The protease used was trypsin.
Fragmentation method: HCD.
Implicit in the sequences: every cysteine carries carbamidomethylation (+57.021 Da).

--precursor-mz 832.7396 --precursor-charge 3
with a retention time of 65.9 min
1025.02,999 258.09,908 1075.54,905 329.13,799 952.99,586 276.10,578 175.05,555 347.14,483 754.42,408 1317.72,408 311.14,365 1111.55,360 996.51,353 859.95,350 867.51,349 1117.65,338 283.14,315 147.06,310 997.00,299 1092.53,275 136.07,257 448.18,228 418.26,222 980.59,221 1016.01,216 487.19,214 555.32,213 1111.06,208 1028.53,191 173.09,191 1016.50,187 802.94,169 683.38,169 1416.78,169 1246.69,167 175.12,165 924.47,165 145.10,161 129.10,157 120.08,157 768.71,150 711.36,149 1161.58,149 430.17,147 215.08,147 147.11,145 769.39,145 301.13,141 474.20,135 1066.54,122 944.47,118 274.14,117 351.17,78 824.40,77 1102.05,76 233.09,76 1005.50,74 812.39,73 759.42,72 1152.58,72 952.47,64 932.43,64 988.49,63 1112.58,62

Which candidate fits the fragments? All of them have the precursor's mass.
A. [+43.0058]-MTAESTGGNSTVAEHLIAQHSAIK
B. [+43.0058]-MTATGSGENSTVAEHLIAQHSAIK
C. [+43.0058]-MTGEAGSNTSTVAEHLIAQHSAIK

Candidate B: [+43.0058]-MTATGSGENSTVAEHLIAQHSAIK. How many b and y ions match? 20 for A, 25 for B and 17 for C.

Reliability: very strong
Peak labels:
y_1-H2O	129.10
internal TA-CO	145.10
a_1	147.06
y_1	147.11
internal TA	173.09
b_1	175.05
b_2-H2O	258.09
internal TAT	274.14
b_2	276.10
b_3-H2O	329.13
b_3	347.14
y_4	418.26
b_4-H2O	430.17
b_4	448.18
b_5-H2O	487.19
y_5	555.32
y_6	683.38
y_7	754.42
y_14++	759.42
y_15++	802.94
y_16++	859.95
y_8	867.51
y_17++	924.47
y_18-NH3++	944.47
y_18++	952.99
y_9	980.59
y_19++	996.51
y_20-H2O++	1016.01
y_20-NH3++	1016.50
y_20++	1025.02
y_21-H2O++	1066.54
y_21++	1075.54
y_22-H2O++	1102.05
y_22++	1111.06
y_22++ isotope	1111.55
y_10	1117.65
y_23-H2O++	1152.58
y_23++	1161.58
y_11	1246.69
y_12	1317.72
y_13	1416.78